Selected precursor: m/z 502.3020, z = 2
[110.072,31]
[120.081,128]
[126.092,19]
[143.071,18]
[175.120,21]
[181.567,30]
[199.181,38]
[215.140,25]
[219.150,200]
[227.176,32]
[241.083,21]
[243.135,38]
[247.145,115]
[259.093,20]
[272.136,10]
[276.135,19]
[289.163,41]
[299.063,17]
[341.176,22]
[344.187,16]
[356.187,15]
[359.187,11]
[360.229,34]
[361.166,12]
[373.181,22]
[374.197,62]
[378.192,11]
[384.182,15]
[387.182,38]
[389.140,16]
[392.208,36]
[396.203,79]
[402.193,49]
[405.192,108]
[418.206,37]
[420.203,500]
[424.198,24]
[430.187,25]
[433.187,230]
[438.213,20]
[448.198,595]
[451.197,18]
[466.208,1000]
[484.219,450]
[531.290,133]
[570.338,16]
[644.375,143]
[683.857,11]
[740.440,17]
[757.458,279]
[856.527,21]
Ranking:
1) FVLLIENR, 99%
Elemental formula: C47H78N12O12
Error: +3.2 ppm
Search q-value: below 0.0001
Source protein: General negative regulator of transcription subunit 1 (CDC39, P25655)
Observed mass: 1002.589 Da
Identified fragments:
757.458	y6
219.150	a2
644.375	y5
531.290	y4
120.081	immonium F
247.145	b2
289.163	y2
418.206	y3
360.229	b3
175.120	y1
856.527	y7
740.440	y6-NH3
272.136	y2-NH3

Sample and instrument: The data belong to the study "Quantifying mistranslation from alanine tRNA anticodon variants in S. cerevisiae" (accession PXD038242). Sample species: Saccharomyces cerevisiae. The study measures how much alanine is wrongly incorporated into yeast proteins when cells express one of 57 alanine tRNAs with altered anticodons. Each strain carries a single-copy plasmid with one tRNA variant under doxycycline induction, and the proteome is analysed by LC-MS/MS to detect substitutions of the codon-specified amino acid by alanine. Sample details: material: cells; medium: medium lacking leucine and uracil. The protease used was trypsin. Spectra from Orbitrap Eclipse, fragmentation method HCD.